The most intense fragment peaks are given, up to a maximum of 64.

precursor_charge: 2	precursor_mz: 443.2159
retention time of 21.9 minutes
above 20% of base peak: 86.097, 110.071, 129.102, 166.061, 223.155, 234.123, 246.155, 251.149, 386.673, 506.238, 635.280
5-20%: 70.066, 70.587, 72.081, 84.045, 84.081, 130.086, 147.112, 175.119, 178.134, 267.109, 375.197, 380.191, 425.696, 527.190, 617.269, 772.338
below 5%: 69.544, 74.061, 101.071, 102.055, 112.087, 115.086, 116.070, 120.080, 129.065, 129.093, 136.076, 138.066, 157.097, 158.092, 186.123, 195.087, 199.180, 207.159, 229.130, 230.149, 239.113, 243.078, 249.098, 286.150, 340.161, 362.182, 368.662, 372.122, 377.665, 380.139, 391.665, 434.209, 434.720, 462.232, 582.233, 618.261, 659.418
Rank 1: LHEMEAR, 0.99
Modifications: none; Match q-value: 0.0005; Protein: Myosin-11 (MYH11, P35749); Location: 924-930; Observed mass: 884.417 Da; Termini: one end was not made by the enzyme
Interpreted peaks:
* 84.05 = imm(E-18)
* 86.10 = imm(L/I)
* 102.06 = imm(E)
* 110.07 = imm(H)
* 112.09 = imm(R-17)
* 158.09 = y1-17
* 175.12 = y1
* 223.16 = a2
* 229.13 = y2-17
* 239.11 = int. HE-28
* 246.16 = y2
* 249.10 = int. HE-18
* 251.15 = b2
* 267.11 = int. HE
* 362.18 = b3-18
* 375.20 = y3
* 377.67 = y6-18^2
* 380.19 = b3
* 386.67 = y6^2
* 434.21 = prec-18^2
* 506.24 = y4
* 527.19 = int. HEME
* 617.27 = y5-18
* 635.28 = y5
* 772.34 = y6

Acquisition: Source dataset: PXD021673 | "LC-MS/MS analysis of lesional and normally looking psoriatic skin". Sampled organism(s): Homo sapiens. Experimental condition: material: healthy skin; clinical group: healthy volunteer. The sample was digested using trypsin. Precursors were fragmented using HCD; instrument: Q Exactive.